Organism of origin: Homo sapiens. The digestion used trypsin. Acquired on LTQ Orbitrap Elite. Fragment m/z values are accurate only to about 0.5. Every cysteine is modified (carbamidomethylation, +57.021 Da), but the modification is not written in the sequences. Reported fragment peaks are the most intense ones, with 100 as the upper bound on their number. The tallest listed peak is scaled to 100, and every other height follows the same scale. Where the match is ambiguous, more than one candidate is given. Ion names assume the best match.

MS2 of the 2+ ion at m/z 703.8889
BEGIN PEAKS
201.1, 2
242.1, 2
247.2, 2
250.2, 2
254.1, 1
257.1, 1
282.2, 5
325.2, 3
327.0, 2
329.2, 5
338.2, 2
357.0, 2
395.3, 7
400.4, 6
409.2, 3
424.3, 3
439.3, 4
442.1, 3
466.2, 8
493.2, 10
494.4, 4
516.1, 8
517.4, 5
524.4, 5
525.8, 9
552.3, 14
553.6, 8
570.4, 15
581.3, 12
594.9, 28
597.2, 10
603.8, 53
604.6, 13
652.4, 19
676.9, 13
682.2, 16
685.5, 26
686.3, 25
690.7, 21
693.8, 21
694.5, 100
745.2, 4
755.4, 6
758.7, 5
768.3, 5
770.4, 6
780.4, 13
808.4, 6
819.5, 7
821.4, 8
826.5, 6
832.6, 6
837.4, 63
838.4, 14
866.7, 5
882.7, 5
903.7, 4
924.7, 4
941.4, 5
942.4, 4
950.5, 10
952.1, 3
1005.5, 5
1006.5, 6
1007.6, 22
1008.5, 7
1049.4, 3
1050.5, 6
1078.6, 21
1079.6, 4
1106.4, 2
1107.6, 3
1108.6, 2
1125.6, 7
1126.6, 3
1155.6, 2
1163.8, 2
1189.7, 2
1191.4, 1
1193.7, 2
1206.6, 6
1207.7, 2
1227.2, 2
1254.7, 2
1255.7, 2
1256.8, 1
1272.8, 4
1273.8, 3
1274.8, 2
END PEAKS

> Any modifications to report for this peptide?
Yes (a heavy SILAC label on R14).

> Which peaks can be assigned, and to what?
282.2,y2
329.2,b3
395.3,y3
400.4,b4
439.3,b5-H2O
466.2,y4
552.3,b6-H2O
570.4,b6
581.3,y5
594.9,y12-H2O^2
603.8,y12^2
652.4,y6
694.5,parent-H2O^2
755.4,b8
780.4,y7
808.4,b9-H2O
819.5,y8-H2O
826.5,b9
837.4,y8
838.4,y8 M+1
941.4,b10
950.5,y9
1007.6,y10
1008.5,y10 M+1
1078.6,y11
1079.6,y11 M+1
1107.6,b12-H2O
1125.6,b12
1126.6,b12 M+1
1206.6,y12
1207.7,y12 M+1

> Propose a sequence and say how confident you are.
TVQAGLGQADALTR(+6)
Reliability: 99%
Lower-ranked matches: nothing close

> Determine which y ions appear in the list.
y2, y3, y4, y5, y6, y7, y8, y9, y10, y11 and y12.

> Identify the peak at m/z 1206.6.
m/z: 1206.6 | Ion: y12 | Description: the last 12 residues (QAGLGQADALTR), charge 1+